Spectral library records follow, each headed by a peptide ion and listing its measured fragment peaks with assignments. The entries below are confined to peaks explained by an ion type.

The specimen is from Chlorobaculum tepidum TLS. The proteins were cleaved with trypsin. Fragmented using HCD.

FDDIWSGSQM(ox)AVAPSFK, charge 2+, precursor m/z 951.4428
(235.109, 15) a2
(263.102, 26) b2
(294.180, 22) y2
(378.129, 100) b3
(381.212, 15) y3
(478.266, 71) y4
(549.303, 36) y5
(648.367, 21) y6
(1225.582, 20) y12
Reliability: 98%

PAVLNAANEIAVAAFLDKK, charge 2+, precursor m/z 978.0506
(228.134, 10) internal-LN
(244.129, 10) internal-DK
(268.165, 100) b3
(275.207, 30) y2
(353.255, 19) a4
(381.250, 19) b4
(478.266, 20) b5-NH3
(495.290, 12) b5
(503.318, 17) y4
(549.302, 12) b6-NH3
(566.330, 18) b6
(650.386, 24) y5
(721.421, 16) y6
(792.461, 28) y7
(962.565, 23) y9
(1075.648, 17) y10
(1204.683, 17) y11
(1318.733, 27) y12
(1389.774, 36) y13
(1460.808, 19) y14
(1574.853, 33) y15
(1687.937, 14) y16
Reliability: 99%

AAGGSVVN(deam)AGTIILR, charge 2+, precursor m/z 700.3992
(200.103, 4) b3
(202.082, 5) internal-GGS
(244.093, 3) internal-N(deam)AG
(257.124, 4) b4
(288.203, 5) y2
(301.150, 5) internal-GGSV
(326.146, 12) b5-H2O
(344.156, 8) b5
(401.287, 6) y3
(415.229, 5) a6
(425.215, 15) b6-H2O
(443.225, 4) b6
(672.441, 23) y6
(743.478, 52) y7
(840.493, 5) y8-H2O
(841.478, 7) y8-NH3
(858.505, 100) y8
(940.552, 3) y9-NH3
(957.573, 91) y9
(1056.642, 18) y10
(1143.673, 5) y11
(1200.689, 4) y12
(1257.714, 6) y13
Reliability: 99%